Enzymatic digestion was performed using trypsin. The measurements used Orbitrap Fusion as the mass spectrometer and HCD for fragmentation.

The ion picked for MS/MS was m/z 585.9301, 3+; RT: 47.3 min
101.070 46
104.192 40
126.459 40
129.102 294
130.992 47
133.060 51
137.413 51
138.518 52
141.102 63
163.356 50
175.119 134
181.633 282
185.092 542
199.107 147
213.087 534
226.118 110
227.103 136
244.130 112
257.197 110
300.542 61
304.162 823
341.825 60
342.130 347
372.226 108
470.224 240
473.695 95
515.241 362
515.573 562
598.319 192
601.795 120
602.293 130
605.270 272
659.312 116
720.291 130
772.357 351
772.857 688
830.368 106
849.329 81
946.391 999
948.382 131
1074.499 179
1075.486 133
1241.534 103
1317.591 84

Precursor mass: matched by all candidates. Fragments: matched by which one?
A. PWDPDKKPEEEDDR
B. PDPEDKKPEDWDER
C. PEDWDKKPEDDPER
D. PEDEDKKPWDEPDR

Result: B, PDPEDKKPEDWDER. The counts of b and y ions that match are 1 for A, 13 for B, 4 for C and 4 for D.

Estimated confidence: confident
Identified fragments: y1 (175.119) | a2 (185.092) | internal PE-CO (199.107) | b2 (213.087) | internal PE (227.103) | internal DK (244.130) | internal KK (257.197) | y2 (304.162) | internal DPE (342.130) | internal DKK (372.226) | internal PEDK (470.224) | y7^2 (473.695) | y12^3 (515.241) | y12^3 iso1 (515.573) | internal PEDKK (598.319) | y9^2 (601.795) | y9^2 iso1 (602.293) | y4 (605.270) | y10^2 (659.312) | y5 (720.291) | y12^2 (772.357) | y6 (849.329) | y7 (946.391) | y8 (1074.499) | y10 (1317.591)